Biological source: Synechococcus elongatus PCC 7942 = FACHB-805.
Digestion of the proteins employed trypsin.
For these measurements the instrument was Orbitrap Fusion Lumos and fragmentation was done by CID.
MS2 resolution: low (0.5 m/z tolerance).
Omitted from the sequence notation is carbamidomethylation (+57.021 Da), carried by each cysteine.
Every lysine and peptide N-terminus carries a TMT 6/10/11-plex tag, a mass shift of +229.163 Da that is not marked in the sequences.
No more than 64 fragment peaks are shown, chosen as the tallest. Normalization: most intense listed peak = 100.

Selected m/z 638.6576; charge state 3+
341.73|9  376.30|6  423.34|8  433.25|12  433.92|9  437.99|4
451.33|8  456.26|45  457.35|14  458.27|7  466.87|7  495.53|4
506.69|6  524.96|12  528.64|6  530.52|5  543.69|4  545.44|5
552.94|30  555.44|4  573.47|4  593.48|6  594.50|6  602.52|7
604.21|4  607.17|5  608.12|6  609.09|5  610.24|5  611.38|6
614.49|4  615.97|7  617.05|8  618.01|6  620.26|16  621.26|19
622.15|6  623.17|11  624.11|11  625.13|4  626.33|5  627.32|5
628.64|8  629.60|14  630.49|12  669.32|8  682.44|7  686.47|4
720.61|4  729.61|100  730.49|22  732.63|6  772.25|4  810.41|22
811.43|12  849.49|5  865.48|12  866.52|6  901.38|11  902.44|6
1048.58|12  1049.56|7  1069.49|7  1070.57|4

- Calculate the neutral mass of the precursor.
  Subtract 1.00728 from the m/z and multiply the result by 3: 1912.951 Da.

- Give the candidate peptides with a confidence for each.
  LTTHYSGDPFDLYR
Match confidence: almost certain

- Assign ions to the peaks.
  341.73 → b4(2+)
423.34 → b5(2+)
433.25 → y3-H2O
451.33 → y3
524.96 → y13(3+)
545.44 → b3
552.94 → b8(2+)
617.05 → y10(2+)
682.44 → b4
810.41 → y6
811.43 → y6 isotope
1069.49 → y9
1070.57 → y9 isotope

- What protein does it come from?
  Anthranilate synthase component 1 (Synpcc7942_1003, Q31PI6), residues 260 to 273; number of other genes with the same peptide: 1.

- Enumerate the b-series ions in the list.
  b3, b4, b5 and b8.

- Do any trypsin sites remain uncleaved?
  None were missed.

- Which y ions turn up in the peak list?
  y3, y6, y9, y10 and y13.